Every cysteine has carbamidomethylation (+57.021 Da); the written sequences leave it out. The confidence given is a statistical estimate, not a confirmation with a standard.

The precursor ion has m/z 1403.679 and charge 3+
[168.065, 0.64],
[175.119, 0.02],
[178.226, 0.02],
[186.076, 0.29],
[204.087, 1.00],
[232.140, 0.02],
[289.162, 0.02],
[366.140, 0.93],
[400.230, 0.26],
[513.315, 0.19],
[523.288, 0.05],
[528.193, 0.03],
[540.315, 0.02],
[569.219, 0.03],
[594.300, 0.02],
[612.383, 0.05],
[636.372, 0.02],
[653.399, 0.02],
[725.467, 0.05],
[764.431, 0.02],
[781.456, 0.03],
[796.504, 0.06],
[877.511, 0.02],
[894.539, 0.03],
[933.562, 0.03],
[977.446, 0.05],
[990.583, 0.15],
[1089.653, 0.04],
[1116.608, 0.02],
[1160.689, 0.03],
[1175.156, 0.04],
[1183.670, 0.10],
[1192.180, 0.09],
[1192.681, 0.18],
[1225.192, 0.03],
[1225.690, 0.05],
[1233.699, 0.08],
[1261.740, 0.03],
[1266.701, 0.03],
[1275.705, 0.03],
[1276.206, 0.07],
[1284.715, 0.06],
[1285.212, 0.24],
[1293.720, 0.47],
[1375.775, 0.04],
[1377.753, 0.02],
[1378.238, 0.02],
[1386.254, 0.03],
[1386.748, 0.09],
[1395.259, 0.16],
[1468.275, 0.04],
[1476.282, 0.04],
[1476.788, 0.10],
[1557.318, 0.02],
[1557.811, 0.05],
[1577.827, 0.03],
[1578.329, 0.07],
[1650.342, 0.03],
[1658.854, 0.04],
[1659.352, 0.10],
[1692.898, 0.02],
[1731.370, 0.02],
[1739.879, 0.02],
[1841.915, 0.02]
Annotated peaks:
175.119 → y(1) +R
232.140 → y(2) +G
400.230 → y(4) +PA
513.315 → y(5) +L
612.383 → y(6) +V
725.467 → y(7) +L
796.504 → y(8) +A
933.562 → y(9) +H
990.583 → y(10) +G
1089.653 → y(11) +V
1160.689 → y(12) +A
1261.740 → y(13) +T
1375.775 → y(14) +N
540.315 → b(5)
653.399 → b(6) +L
781.456 → b(7) +Q
894.539 → b(8) +I
523.288 → b(5)-NH3
636.372 → b(6)-NH3
764.431 → b(7)-NH3
877.511 → b(8)-NH3
168.065 → ox HexNAc-2H2O
186.076 → ox HexNAc-H2O
204.087 → ox HexNAc
366.140 → ox HexHexNAc
528.193 → ox Hex2HexNAc
1192.180 → Y0^2
1293.720 → Y1^2
1395.259 → Y2^2
1476.282 → Y3^2
1557.318 → Y4^2
1192.681 → Y0^2 iso1
1476.788 → Y3^2 iso1
1557.811 → Y4^2 iso1
Proposed peptides:
  QLINALQIN(HexNAc5Hex5)NTAVGHALVLPAGR (strong)
Modifications: an N-glycan of composition HexNAc5Hex5 on N9
Calculated monoisotopic mass: 4208.0105 Da
Species: Homo sapiens
Measured neutral mass: 4208.015 Da
Order not fixed by the main ion series: Q1-A5, P20-A21

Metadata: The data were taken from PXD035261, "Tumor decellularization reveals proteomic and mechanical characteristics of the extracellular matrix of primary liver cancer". Organism: Homo sapiens. Digestion of the proteins employed trypsin. Spectra from Orbitrap Fusion Lumos, fragmentation method HCD.